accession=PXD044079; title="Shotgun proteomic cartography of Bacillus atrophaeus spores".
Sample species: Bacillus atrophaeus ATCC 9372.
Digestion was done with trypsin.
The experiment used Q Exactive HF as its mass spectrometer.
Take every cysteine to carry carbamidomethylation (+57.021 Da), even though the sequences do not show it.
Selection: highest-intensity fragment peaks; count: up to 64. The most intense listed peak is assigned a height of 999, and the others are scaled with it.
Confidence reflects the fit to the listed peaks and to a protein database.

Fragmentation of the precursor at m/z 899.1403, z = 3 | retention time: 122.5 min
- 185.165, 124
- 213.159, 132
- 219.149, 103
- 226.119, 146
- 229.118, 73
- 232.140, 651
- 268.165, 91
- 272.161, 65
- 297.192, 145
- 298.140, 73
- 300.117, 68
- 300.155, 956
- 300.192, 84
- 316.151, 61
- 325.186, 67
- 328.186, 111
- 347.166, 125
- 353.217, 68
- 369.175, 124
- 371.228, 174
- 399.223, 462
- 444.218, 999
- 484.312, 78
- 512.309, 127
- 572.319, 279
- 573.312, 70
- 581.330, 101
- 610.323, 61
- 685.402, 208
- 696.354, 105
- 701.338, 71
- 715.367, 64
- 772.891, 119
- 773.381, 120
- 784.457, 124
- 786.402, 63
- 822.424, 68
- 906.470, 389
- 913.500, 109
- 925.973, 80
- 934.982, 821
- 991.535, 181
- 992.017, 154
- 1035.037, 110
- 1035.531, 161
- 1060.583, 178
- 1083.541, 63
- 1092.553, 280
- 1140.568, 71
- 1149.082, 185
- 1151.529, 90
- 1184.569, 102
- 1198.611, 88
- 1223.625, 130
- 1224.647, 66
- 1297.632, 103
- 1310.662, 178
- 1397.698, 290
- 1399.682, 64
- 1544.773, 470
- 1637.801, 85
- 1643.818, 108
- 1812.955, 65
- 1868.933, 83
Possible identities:
* ADIVLDSIGPAVFSSYFEVLKPN(deam)GR	near certain, 99%
Modified residues: deamidation on N23
Formula: C124H191N29O38
Calculated mass: 2694.3905 Da
Mass error: +3.2 ppm
Share of listed intensity explained: 83%
Bonds covered: 20 of 24
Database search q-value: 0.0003
Species: Bacillus atrophaeus
Peak identities: 185.165 (int. IV-CO), 213.159 (int. IV), 226.119 (int. GPA), 229.118 (int. DI), 232.140 (y2), 268.165 (int. IGP), 272.161 (a3), 298.140 (int. LDS-H2O), 300.155 (b3), 316.151 (int. LDS), 325.186 (int. GPAV), 328.186 (int. DIV), 347.166 (y3), 371.228 (a4), 399.223 (b4), 444.218 (y4), 484.312 (a5), 512.309 (b5), 572.319 (y5), 685.402 (y6), 696.354 (b7-H2O), 772.891 (y13(2+)), 784.457 (y7), 822.424 (y14(2+)), 906.470 (y16(2+)), 913.500 (y8), 925.973 (y17-H2O(2+)), 934.982 (y17(2+)), 991.535 (y18(2+)), 1035.037 (y19(2+)), 1035.531 (y19(2+) iso1), 1060.583 (y9), 1083.541 (y20-H2O(2+)), 1092.553 (y20(2+)), 1140.568 (y21-NH3(2+)), 1149.082 (y21(2+)), 1198.611 (y22(2+)), 1223.625 (y10), 1310.662 (y11), 1397.698 (y12), 1544.773 (y13), 1643.818 (y14), 1868.933 (y17)